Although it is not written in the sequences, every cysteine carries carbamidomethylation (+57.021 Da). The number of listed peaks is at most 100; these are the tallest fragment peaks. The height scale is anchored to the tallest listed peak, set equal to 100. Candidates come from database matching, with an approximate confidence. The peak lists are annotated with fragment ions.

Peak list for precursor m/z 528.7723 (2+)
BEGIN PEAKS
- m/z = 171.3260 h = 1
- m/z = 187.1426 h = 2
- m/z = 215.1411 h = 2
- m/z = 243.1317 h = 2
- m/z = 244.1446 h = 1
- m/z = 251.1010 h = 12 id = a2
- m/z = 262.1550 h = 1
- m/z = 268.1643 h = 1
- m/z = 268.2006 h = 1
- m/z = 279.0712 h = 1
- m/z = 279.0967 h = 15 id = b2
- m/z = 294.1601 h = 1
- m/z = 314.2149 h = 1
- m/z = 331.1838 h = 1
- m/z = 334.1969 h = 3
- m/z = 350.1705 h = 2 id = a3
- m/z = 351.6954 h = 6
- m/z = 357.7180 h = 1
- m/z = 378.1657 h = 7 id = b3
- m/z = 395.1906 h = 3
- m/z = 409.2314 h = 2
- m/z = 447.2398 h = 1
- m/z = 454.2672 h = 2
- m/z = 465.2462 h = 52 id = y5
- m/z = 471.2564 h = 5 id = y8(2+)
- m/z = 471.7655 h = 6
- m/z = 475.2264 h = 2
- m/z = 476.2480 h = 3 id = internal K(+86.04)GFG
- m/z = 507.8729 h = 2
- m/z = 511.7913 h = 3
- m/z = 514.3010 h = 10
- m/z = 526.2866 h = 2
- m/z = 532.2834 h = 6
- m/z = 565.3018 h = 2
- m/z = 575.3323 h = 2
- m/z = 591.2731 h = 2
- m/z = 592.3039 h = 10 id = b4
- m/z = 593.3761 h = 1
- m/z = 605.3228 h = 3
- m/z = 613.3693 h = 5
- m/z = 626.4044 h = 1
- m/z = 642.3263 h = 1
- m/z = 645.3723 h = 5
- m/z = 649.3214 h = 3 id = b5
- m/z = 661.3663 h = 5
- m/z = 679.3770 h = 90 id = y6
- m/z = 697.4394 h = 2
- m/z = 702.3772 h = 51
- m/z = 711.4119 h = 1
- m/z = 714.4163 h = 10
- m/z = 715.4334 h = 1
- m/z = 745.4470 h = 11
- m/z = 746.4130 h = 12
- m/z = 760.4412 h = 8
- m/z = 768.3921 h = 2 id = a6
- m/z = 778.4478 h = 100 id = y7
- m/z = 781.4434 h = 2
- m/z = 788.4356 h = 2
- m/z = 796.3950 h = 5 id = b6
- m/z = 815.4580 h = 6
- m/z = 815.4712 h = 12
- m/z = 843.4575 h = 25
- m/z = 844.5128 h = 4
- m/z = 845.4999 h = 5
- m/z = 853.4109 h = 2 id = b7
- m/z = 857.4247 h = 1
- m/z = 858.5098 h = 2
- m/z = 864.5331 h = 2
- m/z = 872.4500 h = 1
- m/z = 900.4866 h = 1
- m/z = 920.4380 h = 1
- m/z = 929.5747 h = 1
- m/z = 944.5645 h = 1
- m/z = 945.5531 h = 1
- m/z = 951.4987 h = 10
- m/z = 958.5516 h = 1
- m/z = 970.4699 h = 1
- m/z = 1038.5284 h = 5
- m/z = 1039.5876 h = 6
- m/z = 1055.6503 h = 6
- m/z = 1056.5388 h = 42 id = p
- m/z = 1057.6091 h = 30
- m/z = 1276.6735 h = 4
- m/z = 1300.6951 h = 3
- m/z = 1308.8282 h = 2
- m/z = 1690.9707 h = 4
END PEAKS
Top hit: DYVK(+86.04)GFGGK, probable
Precursor error: +1.2 ppm | Matched intensity: 52% | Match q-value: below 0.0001 | From protein: Src substrate cortactin (Cttn, Q60598) | Position in protein: 227-235 | Taxon: Mus musculus | Stretches of unproven order: G8-K9

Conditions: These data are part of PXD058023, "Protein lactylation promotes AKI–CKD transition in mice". Organism of origin: Mus musculus. Kidney tissue ground in liquid nitrogen and lysed in 8 M urea with deacetylase inhibitors (NAM, TSA). Proteins reduced with DTT, alkylated with iodoacetamide and digested with trypsin. Lactyl-lysine peptides enriched, analysed by LC-MS/MS on a timsTOF Pro. Experimental condition: material: kidney. The protease used was trypsin. Instrument = timsTOF Pro. Fragment m/z values are singly charged equivalents where a charge could be assigned, and as recorded otherwise.